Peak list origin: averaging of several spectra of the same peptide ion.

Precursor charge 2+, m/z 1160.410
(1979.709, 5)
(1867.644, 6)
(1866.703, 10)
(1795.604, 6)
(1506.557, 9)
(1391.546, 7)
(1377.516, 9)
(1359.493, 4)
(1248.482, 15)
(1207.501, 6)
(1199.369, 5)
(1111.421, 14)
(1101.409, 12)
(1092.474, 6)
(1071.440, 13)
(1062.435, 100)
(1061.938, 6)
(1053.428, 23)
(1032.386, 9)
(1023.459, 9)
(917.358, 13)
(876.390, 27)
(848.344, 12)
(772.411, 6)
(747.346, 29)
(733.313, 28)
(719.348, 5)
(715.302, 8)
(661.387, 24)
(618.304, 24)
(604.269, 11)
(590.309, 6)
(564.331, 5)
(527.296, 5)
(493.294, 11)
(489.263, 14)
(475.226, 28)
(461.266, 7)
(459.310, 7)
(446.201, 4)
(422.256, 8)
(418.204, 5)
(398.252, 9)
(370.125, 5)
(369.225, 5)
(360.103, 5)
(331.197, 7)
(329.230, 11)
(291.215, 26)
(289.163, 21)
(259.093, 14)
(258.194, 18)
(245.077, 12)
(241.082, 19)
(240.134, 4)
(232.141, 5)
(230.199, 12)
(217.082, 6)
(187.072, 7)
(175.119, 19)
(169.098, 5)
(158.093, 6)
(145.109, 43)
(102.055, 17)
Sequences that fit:
1) (itraq4)-IAC(cam)EEEFS(ph)DS(ph)DEEGEGGR | 99%
PTMs: an iTRAQ 4-plex tag on the N-terminus, carbamidomethylation on C3, phosphorylation on S8 and phosphorylation on S10; Elemental formula: C83[13C]3H132N23[15N]O45P2S; Calculated monoisotopic mass: 2318.8045 Da; Intensity explained: 56%; Protein's organism: Mus musculus
Fragment matches:
(1979.709, 5) <unassigned>
(1867.644, 6) <unassigned>
(1866.703, 10) <unassigned>
(1795.604, 6) <unassigned>
(1506.557, 9) <unassigned>
(1391.546, 7) <unassigned>
(1377.516, 9) <unassigned>
(1359.493, 4) <unassigned>
(1248.482, 15) <unassigned>
(1207.501, 6) <b9-98>
(1199.369, 5) <unassigned>
(1111.421, 14) <precursor-98^2+>
(1101.409, 12) <unassigned>
(1092.474, 6) <b8-98>
(1071.440, 13) <unassigned>
(1062.435, 100) <unassigned>
(1061.938, 6) <unassigned>
(1053.428, 23) <unassigned>
(1032.386, 9) <y10-98>
(1023.459, 9) <b7>
(917.358, 13) <y9-98>
(876.390, 27) <b6>
(848.344, 12) <y8>
(772.411, 6) <unassigned>
(747.346, 29) <b5>
(733.313, 28) <y7>
(719.348, 5) <a5>
(715.302, 8) <y7-18>
(661.387, 24) <unassigned>
(618.304, 24) <b4>
(604.269, 11) <y6>
(590.309, 6) <a4>
(564.331, 5) <unassigned>
(527.296, 5) <unassigned>
(493.294, 11) <unassigned>
(489.263, 14) <b3>
(475.226, 28) <y5>
(461.266, 7) <a3>
(459.310, 7) <unassigned>
(446.201, 4) <unassigned>
(422.256, 8) <unassigned>
(418.204, 5) <y4>
(398.252, 9) <unassigned>
(370.125, 5) <unassigned>
(369.225, 5) <unassigned>
(360.103, 5) <unassigned>
(331.197, 7) <unassigned>
(329.230, 11) <b2>
(291.215, 26) <unassigned>
(289.163, 21) <y3>
(259.093, 14) <int(EE)>
(258.194, 18) <b1>
(245.077, 12) <int(DE)>
(241.082, 19) <int(EE-18)>
(240.134, 4) <unassigned>
(232.141, 5) <y2>
(230.199, 12) <a1>
(217.082, 6) <int(DE-28)>
(187.072, 7) <int(EG)>
(175.119, 19) <y1>
(169.098, 5) <unassigned>
(158.093, 6) <y1-17>
(145.109, 43) <tag ion>
(102.055, 17) <immonium E>

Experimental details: Organism of origin: Mus musculus. Ions fragmented via HCD.